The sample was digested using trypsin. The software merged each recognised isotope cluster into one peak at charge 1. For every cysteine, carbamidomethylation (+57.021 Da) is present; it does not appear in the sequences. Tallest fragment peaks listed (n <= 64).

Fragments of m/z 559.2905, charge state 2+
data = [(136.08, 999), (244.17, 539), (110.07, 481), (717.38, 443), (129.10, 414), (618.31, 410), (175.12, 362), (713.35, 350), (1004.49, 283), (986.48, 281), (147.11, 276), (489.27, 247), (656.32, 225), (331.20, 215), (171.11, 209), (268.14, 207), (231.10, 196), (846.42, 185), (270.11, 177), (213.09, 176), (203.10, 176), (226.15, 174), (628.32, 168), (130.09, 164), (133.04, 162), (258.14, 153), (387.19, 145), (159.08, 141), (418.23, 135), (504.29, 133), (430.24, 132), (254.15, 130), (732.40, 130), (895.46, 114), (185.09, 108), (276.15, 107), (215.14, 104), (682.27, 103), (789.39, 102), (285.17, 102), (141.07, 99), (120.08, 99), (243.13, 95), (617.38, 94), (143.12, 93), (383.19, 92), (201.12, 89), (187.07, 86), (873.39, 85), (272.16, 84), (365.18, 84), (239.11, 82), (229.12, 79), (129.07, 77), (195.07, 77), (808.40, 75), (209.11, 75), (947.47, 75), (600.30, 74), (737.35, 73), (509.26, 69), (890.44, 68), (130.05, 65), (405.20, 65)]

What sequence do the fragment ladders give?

The 2+ precursor at m/z 559.2905 corresponds to a neutral mass of 1116.566 Da.

y ions read from the C-terminal end; the starting point is water plus a proton (19.018):
y1 147.11: +128.09 = K
y2 244.17: +97.06 = P
y3 331.20: +87.03 = S
y4 418.23: +87.03 = S
y5 489.27: +71.04 = A
y6 618.31: +129.04 = E
y7 717.38: +99.07 = V
y8 846.42: +129.04 = E
y9 947.47: +101.05 = T
y10 1004.49: +57.02 = G
The last y ion falls 113.08 short of MH+, which corresponds to L/I

b series, read from the N-terminus, starting from a proton (1.007):
b2 171.11: +170.10 = a gap that fits A + V, or G + L/I (order open)
b3 272.16: +101.05 = T

The match is the peptide LGTEVEASSPK. Its calculated mass is 1116.566 Da. The ladders do not distinguish L from I.

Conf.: very strong, 99%
Ion assignments: y(2) at 244.17, y(7) at 717.38, y(1)-H2O at 129.10, y(6) at 618.31, y(10) at 1004.49, y(10)-H2O at 986.48, y(1) at 147.11, y(5) at 489.27, y(3) at 331.20, b(2) at 171.11, y(8) at 846.42, y(2)-H2O at 226.15, y(1)-NH3 at 130.09, GTEV internal at 387.19, y(4) at 418.23, b(3)-H2O at 254.15, a(2) at 143.12, b(4)-H2O at 383.19, b(3) at 272.16, y(9) at 947.47, y(6)-H2O at 600.30